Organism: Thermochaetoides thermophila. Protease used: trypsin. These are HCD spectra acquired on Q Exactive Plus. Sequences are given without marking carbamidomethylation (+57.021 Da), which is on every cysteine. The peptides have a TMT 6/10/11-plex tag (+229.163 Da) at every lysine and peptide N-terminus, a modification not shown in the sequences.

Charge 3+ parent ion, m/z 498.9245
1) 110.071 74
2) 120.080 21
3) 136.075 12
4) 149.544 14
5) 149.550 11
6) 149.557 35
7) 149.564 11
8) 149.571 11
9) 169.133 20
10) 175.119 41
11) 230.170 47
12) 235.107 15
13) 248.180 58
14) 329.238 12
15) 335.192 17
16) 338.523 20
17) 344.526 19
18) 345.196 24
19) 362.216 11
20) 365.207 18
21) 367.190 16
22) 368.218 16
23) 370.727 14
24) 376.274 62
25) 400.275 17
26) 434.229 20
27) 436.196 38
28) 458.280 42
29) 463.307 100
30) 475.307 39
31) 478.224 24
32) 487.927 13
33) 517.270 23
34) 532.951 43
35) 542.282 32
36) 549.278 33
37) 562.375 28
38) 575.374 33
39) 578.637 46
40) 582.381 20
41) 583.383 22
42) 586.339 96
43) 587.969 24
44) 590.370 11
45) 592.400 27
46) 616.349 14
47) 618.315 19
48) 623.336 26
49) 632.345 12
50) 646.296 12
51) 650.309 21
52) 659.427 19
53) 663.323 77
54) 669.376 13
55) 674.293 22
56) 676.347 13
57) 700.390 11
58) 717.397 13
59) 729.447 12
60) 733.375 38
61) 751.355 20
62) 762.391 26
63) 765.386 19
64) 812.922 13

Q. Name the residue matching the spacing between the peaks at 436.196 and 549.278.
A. gap=113.082; residue=leucine or isoleucine (L/I); residue mass=113.084

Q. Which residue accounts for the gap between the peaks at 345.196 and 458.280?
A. Difference 113.084, in line with leucine or isoleucine (L/I) (residue mass 113.084).

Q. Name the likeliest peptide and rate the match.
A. DLQM(+15.99)VNITCR
Match confidence: high, 99%
Competing matches: none

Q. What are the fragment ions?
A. 175.119 [y(1)]; 436.196 [y(3)]; 549.278 [y(4)]; 663.323 [y(5)]; 762.391 [y(6)]; 345.196 [b(1)]; 458.280 [b(2)]; 586.339 [b(3)]; 733.375 [b(4)]; 646.296 [y(5)-NH3]; 669.376 [b(4)-CH4SO]; 230.170 [intact tag]

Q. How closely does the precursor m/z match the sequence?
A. The calculated m/z equals 498.9251; accordingly, the error equals -1.1 ppm.